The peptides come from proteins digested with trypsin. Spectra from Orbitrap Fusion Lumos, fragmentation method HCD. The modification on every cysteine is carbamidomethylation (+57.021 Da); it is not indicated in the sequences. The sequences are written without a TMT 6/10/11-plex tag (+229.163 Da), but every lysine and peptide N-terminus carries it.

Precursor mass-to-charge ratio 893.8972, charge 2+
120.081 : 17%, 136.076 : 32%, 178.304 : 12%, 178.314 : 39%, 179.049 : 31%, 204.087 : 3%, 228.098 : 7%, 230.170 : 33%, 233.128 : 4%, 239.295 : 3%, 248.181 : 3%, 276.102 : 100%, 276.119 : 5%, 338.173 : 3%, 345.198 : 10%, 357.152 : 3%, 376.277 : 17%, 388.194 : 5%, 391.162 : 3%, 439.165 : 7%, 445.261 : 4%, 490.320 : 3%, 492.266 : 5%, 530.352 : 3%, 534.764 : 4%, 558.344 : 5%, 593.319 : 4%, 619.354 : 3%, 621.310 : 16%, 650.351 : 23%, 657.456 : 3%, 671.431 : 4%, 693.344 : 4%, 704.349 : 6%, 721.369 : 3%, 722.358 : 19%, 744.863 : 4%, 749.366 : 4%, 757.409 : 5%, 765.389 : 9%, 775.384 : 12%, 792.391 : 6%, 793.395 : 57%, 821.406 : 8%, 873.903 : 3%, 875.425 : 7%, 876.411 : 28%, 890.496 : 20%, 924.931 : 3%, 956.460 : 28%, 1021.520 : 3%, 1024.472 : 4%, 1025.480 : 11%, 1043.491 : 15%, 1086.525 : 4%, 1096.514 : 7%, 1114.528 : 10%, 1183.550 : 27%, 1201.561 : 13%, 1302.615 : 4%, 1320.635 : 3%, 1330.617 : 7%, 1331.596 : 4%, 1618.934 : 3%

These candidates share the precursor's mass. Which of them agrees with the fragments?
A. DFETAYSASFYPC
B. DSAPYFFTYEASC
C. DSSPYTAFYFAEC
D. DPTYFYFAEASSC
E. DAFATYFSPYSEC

Answer: A

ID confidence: very strong
Assigned peaks: 276.102 [y2]; 793.395 [b5]; 230.170 [tag ion]; 136.076 [imm. Y]; 179.049 [y1]; 956.460 [b6]; 1183.550 [b9-H2O]; 722.358 [b4]; 120.081 [imm. F]; 621.310 [b3]; 1043.491 [b7]; 1201.561 [b9]; 775.384 [b5-H2O]; 1025.480 [b7-H2O]; 345.198 [b1]; 1114.528 [b8]; 439.165 [y3]; 1096.514 [b8-H2O]; 1330.617 [b10-H2O]; 704.349 [b4-H2O]; 492.266 [b2]; 593.319 [a3]